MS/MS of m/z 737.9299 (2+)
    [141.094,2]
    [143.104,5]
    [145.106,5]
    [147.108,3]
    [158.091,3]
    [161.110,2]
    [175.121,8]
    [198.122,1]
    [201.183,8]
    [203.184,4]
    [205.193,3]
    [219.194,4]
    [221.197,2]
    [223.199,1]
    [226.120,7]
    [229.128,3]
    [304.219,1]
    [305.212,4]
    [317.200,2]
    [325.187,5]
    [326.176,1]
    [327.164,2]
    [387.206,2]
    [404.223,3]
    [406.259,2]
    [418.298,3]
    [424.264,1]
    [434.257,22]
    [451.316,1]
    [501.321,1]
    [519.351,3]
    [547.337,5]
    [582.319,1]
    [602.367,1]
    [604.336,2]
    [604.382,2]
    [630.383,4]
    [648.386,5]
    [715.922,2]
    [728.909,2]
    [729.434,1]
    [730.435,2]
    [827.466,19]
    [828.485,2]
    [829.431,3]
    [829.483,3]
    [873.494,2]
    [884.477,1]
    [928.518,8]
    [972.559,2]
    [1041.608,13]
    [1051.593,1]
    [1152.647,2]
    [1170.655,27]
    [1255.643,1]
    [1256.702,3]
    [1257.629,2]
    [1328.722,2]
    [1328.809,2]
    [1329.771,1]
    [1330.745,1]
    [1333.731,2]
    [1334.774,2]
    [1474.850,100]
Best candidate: [iTRAQ8plex]-ELTPQVVSAAR, confident, 99%
Modifications: an iTRAQ 8-plex tag on the N-terminus | Elemental formula: C57[13C]7H111N18[15N]O20 | Share of listed intensity explained: 64% | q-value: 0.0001 | Residues whose order the peaks leave open: S8-A10
Peak assignments:
    [141.094,2] <?>
    [143.104,5] <?>
    [145.106,5] <?>
    [147.108,3] <?>
    [158.091,3] <y1-NH3>
    [161.110,2] <?>
    [175.121,8] <y1>
    [198.122,1] <?>
    [201.183,8] <?>
    [203.184,4] <?>
    [205.193,3] <?>
    [219.194,4] <?>
    [221.197,2] <?>
    [223.199,1] <?>
    [226.120,7] <?>
    [229.128,3] <y2-NH3>
    [304.219,1] <?>
    [305.212,4] <intact tag>
    [317.200,2] <?>
    [325.187,5] <internal PQV>
    [326.176,1] <?>
    [327.164,2] <internal TPQ>
    [387.206,2] <y4-NH3>
    [404.223,3] <y4>
    [406.259,2] <a1>
    [418.298,3] <?>
    [424.264,1] <?>
    [434.257,22] <b1>
    [451.316,1] <?>
    [501.321,1] <?>
    [519.351,3] <a2>
    [547.337,5] <b2>
    [582.319,1] <internal PQVVSA>
    [602.367,1] <y6>
    [604.336,2] <?>
    [604.382,2] <?>
    [630.383,4] <b3-H2O>
    [648.386,5] <b3>
    [715.922,2] <?>
    [728.909,2] <?>
    [729.434,1] <?>
    [730.435,2] <y7>
    [827.466,19] <y8>
    [828.485,2] <?>
    [829.431,3] <?>
    [829.483,3] <?>
    [873.494,2] <b5>
    [884.477,1] <?>
    [928.518,8] <y9>
    [972.559,2] <b6>
    [1041.608,13] <y10>
    [1051.593,1] <?>
    [1152.647,2] <?>
    [1170.655,27] <?>
    [1255.643,1] <?>
    [1256.702,3] <?>
    [1257.629,2] <?>
    [1328.722,2] <?>
    [1328.809,2] <?>
    [1329.771,1] <?>
    [1330.745,1] <?>
    [1333.731,2] <?>
    [1334.774,2] <?>
    [1474.850,100] <prec>

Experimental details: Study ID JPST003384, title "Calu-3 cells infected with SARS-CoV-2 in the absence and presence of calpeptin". The sample comes from Homo sapiens. Conditions of this sample: strain: Calu-3; material: cells. Digestion enzyme: trypsin. These spectra were measured on TripleTOF 5600.